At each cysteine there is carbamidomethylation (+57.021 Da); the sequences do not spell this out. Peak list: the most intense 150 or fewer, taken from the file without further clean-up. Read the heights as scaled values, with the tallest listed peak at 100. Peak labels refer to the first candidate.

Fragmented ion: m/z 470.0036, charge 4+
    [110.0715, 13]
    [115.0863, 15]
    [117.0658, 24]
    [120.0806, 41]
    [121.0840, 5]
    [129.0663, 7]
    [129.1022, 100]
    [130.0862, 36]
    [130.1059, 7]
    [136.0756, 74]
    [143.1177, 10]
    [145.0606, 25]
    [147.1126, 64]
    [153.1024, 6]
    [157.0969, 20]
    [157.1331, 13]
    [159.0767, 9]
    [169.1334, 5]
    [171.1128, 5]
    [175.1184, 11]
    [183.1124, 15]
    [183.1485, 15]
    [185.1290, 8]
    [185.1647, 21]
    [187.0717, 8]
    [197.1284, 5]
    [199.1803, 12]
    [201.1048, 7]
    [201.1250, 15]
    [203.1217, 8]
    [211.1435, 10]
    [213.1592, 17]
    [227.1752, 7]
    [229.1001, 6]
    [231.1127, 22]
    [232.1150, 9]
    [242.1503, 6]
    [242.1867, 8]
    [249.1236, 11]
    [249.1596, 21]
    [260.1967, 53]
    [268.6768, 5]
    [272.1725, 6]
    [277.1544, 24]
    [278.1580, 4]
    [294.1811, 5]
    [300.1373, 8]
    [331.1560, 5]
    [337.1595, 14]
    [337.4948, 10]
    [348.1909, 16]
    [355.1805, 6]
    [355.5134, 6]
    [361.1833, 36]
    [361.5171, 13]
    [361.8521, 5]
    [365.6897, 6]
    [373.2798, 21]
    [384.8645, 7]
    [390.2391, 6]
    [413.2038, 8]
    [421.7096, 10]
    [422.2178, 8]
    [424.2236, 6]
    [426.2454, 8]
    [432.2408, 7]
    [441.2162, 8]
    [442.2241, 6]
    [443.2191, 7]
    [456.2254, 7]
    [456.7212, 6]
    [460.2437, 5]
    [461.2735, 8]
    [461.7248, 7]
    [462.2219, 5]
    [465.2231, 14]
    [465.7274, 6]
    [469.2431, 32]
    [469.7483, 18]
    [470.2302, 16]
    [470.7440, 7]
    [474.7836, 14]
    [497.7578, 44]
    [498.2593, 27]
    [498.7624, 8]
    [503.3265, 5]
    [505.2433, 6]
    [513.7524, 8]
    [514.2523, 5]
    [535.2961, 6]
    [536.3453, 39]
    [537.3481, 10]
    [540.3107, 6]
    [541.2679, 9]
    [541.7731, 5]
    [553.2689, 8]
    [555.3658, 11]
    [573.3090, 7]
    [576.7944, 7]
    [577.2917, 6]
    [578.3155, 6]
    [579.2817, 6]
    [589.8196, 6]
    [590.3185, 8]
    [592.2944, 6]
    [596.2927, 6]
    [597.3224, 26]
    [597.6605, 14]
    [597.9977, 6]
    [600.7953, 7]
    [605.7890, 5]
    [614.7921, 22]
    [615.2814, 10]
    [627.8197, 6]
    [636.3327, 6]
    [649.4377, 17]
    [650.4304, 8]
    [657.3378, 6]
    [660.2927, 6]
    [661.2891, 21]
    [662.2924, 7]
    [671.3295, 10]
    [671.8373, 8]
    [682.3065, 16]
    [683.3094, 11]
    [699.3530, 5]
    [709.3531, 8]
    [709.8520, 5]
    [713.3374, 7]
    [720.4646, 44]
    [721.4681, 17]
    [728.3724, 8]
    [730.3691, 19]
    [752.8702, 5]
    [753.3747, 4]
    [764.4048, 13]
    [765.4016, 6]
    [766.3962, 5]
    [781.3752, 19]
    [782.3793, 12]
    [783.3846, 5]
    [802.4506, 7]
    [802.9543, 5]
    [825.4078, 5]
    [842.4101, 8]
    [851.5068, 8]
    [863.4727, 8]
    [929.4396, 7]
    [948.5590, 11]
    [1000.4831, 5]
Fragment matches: 147.1126 y1 +K; 260.1967 y2 +L; 373.2798 y3 +I; 536.3453 y4 +Y; 268.6768 y4^2; 649.4377 y5 +L; 720.4646 y6 +A; 851.5068 y7 +M; 948.5590 y8 +P; 474.7836 y8^2; 802.4506 y13^2; 535.2961 y13^3; 578.3155 y14^3 +E; 597.3224 y15^3 +G; 145.0606 b2 +SG; 929.4396 b8; 465.2231 b8^2; 513.7524 b9^2 +P; 614.7921 b11^2 +MA; 671.3295 b12^2 +L; 752.8702 b13^2 +Y; 129.1022 y1-H2O; 130.0862 y1-NH3; 242.1867 y2-H2O; 456.2254 b8-H2O^2; 505.2433 b9-NH3^2; 605.7890 b11-H2O^2; 117.0658 a2; 300.1373 internal PMA; 348.1909 internal ALY; 390.2391 internal LYI; 461.2735 internal ALYI; 136.0756 imm(Y); 130.1059 y1-H2O M+1; 465.7274 b8^2 M+1; 514.2523 b9^2 M+1; 537.3481 y4 M+1; 597.6605 y15^3 M+1; 597.9977 y15^3 M+2; 671.8373 b12^2 M+1; 721.4681 y6 M+1; 753.3747 b13^2 M+1; 802.9543 y13^2 M+1
Possible sequences:
  SGEQERKNPMALYILK (confidence 99%)
Mods: none
Molecular formula: C82H137N23O25S
Precursor error: -1.3 ppm

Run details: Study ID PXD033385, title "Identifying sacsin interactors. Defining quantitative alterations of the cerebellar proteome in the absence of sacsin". The study's record names Homo sapiens and Mus musculus. Proteolysis was carried out with trypsin. Acquired with HCD fragmentation.